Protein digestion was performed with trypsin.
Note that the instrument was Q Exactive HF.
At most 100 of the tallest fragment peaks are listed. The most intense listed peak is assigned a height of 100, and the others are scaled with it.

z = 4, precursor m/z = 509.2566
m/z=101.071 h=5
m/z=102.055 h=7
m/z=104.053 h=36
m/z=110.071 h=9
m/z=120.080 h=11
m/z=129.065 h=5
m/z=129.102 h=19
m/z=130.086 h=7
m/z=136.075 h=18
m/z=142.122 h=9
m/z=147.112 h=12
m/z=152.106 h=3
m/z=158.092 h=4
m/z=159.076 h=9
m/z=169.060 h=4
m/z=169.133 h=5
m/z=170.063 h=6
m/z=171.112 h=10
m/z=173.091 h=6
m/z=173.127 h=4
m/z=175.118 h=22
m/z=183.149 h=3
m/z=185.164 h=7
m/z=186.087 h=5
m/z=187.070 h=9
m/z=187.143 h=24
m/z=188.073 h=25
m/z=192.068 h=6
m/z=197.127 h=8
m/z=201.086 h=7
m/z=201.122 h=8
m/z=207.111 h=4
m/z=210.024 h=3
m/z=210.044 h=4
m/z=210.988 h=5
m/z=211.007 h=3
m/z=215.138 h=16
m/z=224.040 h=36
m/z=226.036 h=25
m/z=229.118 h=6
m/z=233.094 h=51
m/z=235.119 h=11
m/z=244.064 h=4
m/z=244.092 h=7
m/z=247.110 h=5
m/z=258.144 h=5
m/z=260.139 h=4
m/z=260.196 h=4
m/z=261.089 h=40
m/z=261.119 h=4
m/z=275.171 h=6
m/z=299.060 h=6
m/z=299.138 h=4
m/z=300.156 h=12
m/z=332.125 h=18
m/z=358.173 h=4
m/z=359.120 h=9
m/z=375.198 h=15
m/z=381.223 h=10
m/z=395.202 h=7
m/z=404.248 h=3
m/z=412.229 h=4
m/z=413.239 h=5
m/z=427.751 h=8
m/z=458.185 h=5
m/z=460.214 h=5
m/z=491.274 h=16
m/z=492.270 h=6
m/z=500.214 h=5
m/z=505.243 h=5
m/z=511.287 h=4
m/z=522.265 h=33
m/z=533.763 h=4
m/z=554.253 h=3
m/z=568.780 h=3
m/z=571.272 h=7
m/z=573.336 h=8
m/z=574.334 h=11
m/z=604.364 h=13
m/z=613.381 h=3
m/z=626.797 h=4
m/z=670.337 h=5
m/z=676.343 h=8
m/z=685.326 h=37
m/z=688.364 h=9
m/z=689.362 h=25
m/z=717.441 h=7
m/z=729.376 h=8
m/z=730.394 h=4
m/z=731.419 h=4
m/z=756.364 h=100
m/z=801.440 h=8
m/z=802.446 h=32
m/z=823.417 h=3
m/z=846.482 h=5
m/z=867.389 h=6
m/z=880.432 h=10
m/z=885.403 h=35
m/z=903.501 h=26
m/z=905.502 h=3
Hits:
* VINEDVIDAGQGFGTHPHK, 90%
Molecular formula: C89H136N26O29 | Backbone bonds with an ion: 9 of 18 | Residues whose order the peaks leave open: V1-D5, I7-D8, A9-Q11, T15-H16, P17-H18
Interpreted peaks: 101.071 = imm(Q), 102.055 = imm(E), 110.071 = imm(H), 120.080 = imm(F), 129.102 = y1-H2O, 130.086 = y1-NH3, 147.112 = y1, 185.164 = a2, 207.111 = y5^3, 381.223 = y3, 568.780 = y11^2, 571.272 = b5, 670.337 = b6, 676.343 = y6, 823.417 = y7, 880.432 = y8
Probably mixed in: MEAYFAER, charge 2, m/z 508.73; its peaks: 175.118 = y1, 261.089 = b2, 332.125 = b3, 375.198 = y3, 522.265 = y4, 685.326 = y5, 756.364 = y6, 885.403 = y7